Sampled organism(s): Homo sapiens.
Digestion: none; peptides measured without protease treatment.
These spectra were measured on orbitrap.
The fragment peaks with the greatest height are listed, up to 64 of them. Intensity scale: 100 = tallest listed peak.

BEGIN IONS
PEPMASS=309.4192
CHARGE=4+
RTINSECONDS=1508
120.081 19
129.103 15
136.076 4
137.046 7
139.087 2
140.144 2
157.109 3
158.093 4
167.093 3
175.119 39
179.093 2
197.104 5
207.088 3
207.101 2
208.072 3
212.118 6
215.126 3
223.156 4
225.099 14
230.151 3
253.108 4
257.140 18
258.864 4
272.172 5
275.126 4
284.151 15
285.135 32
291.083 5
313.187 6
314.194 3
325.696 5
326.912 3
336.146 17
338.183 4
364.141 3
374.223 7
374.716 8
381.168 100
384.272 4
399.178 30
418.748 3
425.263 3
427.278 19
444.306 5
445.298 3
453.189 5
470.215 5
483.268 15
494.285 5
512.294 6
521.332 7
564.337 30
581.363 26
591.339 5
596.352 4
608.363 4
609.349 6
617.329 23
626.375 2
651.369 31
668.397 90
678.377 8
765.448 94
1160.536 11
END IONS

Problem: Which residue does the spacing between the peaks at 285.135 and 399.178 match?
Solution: The step is 114.043; asparagine (N) has residue mass 114.043 and matches it.

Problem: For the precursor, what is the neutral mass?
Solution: 1233.648 Da, obtained as 4 × (m/z − 1.00728).

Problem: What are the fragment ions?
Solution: 175.119 -> y1 +R, 444.306 -> y3 +IR, 581.363 -> y4 +H, 668.397 -> y5 +S, 765.448 -> y6 +P, 418.748 -> y7++ +A, 285.135 -> b2 +HF, 399.178 -> b3 +N, 470.215 -> b4 +A, 157.109 -> y1-H2O, 158.093 -> y1-NH3, 314.194 -> y2-NH3, 427.278 -> y3-NH3, 564.337 -> y4-NH3, 651.369 -> y5-NH3, 325.696 -> y5-H2O++, 374.223 -> y6-H2O++, 374.716 -> y6-NH3++, 381.168 -> b3-H2O, 453.189 -> b4-NH3, 257.140 -> a2, 197.104 -> internal-SH-CO, 207.088 -> internal-SH-H2O, 225.099 -> internal-SH, 338.183 -> internal-SHI, 494.285 -> internal-SHIR, 591.339 -> internal-PSHIR, 120.081 -> F immonium

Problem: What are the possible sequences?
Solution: HFNAPSHIRR
Probability correct: 0.99

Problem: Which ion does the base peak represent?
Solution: At m/z 381.168 the ion is b3-H2O, which denotes the first 3 residues (HFN), charge 1+ after loss of water.